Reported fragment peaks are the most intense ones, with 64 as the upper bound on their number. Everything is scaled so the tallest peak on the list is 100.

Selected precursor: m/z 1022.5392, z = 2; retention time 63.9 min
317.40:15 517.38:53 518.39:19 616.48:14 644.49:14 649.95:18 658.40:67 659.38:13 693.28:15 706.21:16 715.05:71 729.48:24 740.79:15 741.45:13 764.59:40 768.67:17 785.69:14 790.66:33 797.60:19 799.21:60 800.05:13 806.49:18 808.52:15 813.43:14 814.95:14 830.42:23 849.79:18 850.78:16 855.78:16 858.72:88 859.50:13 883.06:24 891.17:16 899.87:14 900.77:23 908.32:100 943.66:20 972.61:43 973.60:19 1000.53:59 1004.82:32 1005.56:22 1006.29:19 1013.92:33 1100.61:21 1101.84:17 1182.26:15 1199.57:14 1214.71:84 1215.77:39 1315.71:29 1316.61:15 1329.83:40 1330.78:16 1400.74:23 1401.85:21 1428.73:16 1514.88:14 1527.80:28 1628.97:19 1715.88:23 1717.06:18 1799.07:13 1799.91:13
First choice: (+57.02)-TAVSNNADNKNELVSLAVK
Est. probability: 0.80
Measured neutral mass: 2043.064 Da
Peak labels:
317.40 15 y3
517.38 53 y5
518.39 19 y5 13C
616.48 14 y6
644.49 14 b6
649.95 18 ?
658.40 67 b12(2+)
659.38 13 ?
693.28 15 ?
706.21 16 ?
715.05 71 b13(2+)
729.48 24 y7
740.79 15 ?
741.45 13 ?
764.59 40 b14(2+)
768.67 17 ?
785.69 14 ?
790.66 33 ?
797.60 19 ?
799.21 60 ?
800.05 13 ?
806.49 18 ?
808.52 15 ?
813.43 14 b8-17
814.95 14 y15(2+)
830.42 23 b8
849.79 18 ?
850.78 16 ?
855.78 16 ?
858.72 88 y16(2+) or y8
859.50 13 ?
883.06 24 ?
891.17 16 ?
899.87 14 ?
900.77 23 ?
908.32 100 y17(2+)
943.66 20 y18(2+)
972.61 43 y9
973.60 19 y9 13C
1000.53 59 ?
1004.82 32 ?
1005.56 22 ?
1006.29 19 ?
1013.92 33 precursor-18(2+)
1100.61 21 y10
1101.84 17 ?
1182.26 15 ?
1199.57 14 ?
1214.71 84 y11
1215.77 39 y11 13C
1315.71 29 b12
1316.61 15 b12 13C
1329.83 40 y12
1330.78 16 y12 13C
1400.74 23 y13
1401.85 21 y13 13C
1428.73 16 b13
1514.88 14 y14
1527.80 28 b14
1628.97 19 y15
1715.88 23 y16
1717.06 18 y16 13C
1799.07 13 b17
1799.91 13 b17 13C

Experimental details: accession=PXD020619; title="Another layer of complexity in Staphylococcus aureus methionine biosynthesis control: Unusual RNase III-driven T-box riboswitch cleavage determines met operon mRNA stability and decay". The sample was sourced from Staphylococcus aureus subsp. aureus str. Newman. Glass-bead lysis, TCEP reduction, iodoacetamide alkylation, tryptic in-solution digest, C18 ZipTip desalting; nanoLC (20 cm C18, 180 min acetonitrile gradient) on Orbitrap Elite/Velos Pro, full scan at 60,000 resolution, top-20 CID MS/MS in ion trap. Recorded for this sample: strain: Newman; material: cells; medium: chemically defined medium without methionine; treatment: methionine addition after methionine deprivation; dose: 10 mM methionine; time: 60 min after methionine addition; method: Orbitrap Elite, label-free. Proteins were proteolysed with trypsin. The fragmentation method was CID. Fragment m/z values are accurate only to about 0.5.